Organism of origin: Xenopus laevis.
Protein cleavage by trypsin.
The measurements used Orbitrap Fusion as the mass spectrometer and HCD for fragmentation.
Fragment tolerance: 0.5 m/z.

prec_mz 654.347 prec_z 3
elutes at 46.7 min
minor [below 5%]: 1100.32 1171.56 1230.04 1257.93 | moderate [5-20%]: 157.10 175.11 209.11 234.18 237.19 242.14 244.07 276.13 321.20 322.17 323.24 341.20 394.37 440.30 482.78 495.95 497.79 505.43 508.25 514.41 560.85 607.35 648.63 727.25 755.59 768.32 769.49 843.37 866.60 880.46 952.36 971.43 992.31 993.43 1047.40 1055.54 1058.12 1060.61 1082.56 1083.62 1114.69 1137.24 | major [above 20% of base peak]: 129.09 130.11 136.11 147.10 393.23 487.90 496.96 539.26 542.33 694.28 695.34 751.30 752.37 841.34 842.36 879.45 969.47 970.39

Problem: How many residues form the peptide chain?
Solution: A total of 17 residues.

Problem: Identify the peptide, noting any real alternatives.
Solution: SPRPTPDKLQFSVDAFR [confident]

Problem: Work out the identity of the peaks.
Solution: y1+ = 175.11, y2+ = 322.17, y3+ = 393.23, y4+ = 508.25, y5+ = 607.35, y6+ = 694.28, y7+ = 841.34, y8+ = 969.47, y9+ = 1082.56, b3+ = 341.20, b5+ = 539.26, b7+ = 751.30, b8+ = 879.45, b8++ = 440.30, b9++ = 496.96, b10++ = 560.85, b13++ = 727.25, b9-H2O++ = 487.90, a2+ or y1-H2O+ = 157.10, p-H2O+++ = 648.63, y3+ 13C = 394.37, y6+ 13C = 695.34, y7+ 13C = 842.36